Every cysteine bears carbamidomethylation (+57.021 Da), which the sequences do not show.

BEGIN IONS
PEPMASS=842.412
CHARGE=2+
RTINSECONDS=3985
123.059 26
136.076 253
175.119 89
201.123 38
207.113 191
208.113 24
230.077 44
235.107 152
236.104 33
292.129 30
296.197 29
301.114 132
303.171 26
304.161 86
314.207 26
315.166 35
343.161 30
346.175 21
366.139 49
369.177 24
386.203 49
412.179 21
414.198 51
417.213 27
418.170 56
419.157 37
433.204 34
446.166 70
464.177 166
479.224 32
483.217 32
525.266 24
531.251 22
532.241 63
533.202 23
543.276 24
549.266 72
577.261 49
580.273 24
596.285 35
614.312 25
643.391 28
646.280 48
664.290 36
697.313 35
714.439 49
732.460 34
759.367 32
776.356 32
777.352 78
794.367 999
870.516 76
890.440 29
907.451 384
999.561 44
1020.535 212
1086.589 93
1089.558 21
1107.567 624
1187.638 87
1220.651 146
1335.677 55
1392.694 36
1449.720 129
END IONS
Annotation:
175.119	y1
304.161	y2
433.204	y3
697.313	y5
794.367	y6
907.451	y7
1020.535	y8
1107.567	y9
1220.651	y10
1335.677	y11
1392.694	y12
1449.720	y13
235.107	b2
292.129	b3
464.177	b5
577.261	b6
664.290	b7
776.356	y6-H2O
1089.558	y9-H2O
446.166	b5-H2O
646.280	b7-H2O
759.367	b8-H2O
207.113	a2
549.266	a6
201.123	IS internal
230.077	GGD internal
296.197	ISL-H2O internal
301.114	AGGD internal
314.207	ISL internal
343.161	GGDI internal
136.076	Imm-Y
ID: YAGGDISLLPTYEER 99%
Elemental formula: C75H114N18O26
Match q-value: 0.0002
Protein match: Arabinogalactan endo-beta-1,4-galactanase (PBR_0326, D8DXX7)
Residues: 24-38
Observed mass: 1682.809 Da

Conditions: organism=Segatella baroniae B14. The sample: strain: B14; material: cells; medium: M2-B. The proteins had been digested by trypsin. Instrument = Q Exactive HF; fragmentation = HCD.